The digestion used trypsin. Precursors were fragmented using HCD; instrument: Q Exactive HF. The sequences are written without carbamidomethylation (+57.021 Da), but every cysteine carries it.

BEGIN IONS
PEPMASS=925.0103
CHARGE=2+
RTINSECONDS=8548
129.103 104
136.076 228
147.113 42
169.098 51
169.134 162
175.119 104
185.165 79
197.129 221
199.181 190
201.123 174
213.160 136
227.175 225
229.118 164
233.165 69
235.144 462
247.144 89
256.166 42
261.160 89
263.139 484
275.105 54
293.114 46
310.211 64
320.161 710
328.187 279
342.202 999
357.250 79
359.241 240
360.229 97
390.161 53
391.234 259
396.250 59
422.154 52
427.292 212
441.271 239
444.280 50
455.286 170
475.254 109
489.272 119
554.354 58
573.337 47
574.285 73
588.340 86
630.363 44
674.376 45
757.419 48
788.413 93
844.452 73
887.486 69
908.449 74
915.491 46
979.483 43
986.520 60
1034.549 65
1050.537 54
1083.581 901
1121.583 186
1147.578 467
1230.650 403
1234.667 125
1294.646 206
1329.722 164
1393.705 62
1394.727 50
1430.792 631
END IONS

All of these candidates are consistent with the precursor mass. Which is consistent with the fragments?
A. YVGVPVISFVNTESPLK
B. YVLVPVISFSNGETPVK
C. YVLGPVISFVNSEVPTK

The answer is YVGVPVISFVNTESPLK, option A. Number of matched b and y ions: 12 for A, 3 for B and 3 for C.

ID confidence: secure, 99%
Assignments: 129.103 is y1-H2O | 136.076 is imm(Y) | 147.113 is y1 | 235.144 is a2 | 256.166 is VGV internal | 263.139 is b2 | 310.211 is PVI internal | 320.161 is b3 | 357.250 is y3 | 444.280 is y4 | 674.376 is y6 | 788.413 is y7 | 887.486 is y8 | 1034.549 is y9 | 1121.583 is y10 | 1234.667 is y11 | 1430.792 is y13